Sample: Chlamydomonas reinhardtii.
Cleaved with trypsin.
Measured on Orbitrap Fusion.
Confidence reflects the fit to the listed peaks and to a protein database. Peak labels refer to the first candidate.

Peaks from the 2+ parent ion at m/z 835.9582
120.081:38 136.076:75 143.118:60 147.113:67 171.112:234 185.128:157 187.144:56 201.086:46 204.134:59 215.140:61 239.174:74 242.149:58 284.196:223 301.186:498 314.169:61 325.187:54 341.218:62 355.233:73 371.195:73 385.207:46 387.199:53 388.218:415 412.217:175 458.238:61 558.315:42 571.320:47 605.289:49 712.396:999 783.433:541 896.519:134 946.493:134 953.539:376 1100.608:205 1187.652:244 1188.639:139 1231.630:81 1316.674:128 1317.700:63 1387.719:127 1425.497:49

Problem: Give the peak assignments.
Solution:
y1+	147.113
y2+	204.134
y3+	301.186
y4+	388.218
y8+	712.396
y9+	783.433
y10+	896.519
y11+	953.539
y12+	1100.608
y14+	1316.674
y15+	1387.719
b2+	171.112
b3+	284.196
b4+	355.233
y4-NH3+	371.195
a2+	143.118
int. AI	185.128
int. AE	201.086
int. GLA	242.149
int. IAE	314.169
int. PGAV	325.187
int. AIAE	385.207
int. PGAVS	412.217
imm F	120.081

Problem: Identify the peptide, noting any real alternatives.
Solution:
1) VAIAESFGLAPGAVSPGK [99%]

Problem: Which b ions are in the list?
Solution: b2, b3 and b4.

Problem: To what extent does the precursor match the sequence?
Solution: -1.2 ppm, based on a calculated m/z of 835.9592.

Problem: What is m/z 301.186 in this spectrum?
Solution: m/z 301.186 corresponds to y3+, i.e. the last 3 residues (PGK), charge 1+.

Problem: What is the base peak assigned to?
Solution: The ion observed at m/z 712.396 is y8+. It represents the last 8 residues (PGAVSPGK), charge 1+.